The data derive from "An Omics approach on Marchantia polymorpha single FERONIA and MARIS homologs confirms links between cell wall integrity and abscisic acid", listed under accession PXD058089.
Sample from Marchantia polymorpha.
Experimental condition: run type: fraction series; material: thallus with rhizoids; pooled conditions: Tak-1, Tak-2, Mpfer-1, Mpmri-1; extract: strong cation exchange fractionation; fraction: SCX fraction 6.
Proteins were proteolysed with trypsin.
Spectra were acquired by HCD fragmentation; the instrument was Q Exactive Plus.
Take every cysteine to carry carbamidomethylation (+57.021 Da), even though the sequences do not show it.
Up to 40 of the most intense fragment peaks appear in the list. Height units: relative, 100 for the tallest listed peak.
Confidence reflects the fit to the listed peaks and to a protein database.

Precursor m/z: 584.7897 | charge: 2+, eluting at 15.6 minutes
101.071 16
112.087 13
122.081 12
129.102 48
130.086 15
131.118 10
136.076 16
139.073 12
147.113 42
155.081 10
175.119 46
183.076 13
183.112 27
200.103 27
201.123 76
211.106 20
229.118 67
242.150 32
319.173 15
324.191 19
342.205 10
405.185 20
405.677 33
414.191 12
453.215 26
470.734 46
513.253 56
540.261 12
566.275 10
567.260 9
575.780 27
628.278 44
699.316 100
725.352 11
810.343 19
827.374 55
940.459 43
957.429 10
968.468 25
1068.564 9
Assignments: y1 +R 175.119 | y3 +SG 319.173 | y5 +GH 513.253 | y6 +D 628.278 | y7 +A 699.316 | y8 +Q 827.374 | y8++ 414.191 | y9 +L 940.459 | y9++ 470.734 | b2 +EV 229.118 | b3 +L 342.205 | y8-NH3 810.343 | y8-H2O++ 405.185 | y8-NH3++ 405.677 | b2-H2O 211.106 | b3-H2O 324.191 | a2 201.123 | prec-H2O++ 575.780 | QA internal 200.103 | LQ internal 242.150 | Imm-Q 101.071 | Imm-R-NH3 112.087
Top hit: EVLQADGHSGR (almost certain)
Modifications: none
Chemical formula: C47H77N17O18
Monoisotopic mass: 1167.5632 Da
Error: +1.4 ppm
Backbone bonds with an ion: 7 of 10
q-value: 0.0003
Organism: Marchantia polymorpha
Precursor neutral mass: 1167.565 Da
Order not fixed by the main ion series: E1-V2, G7-H8, S9-G10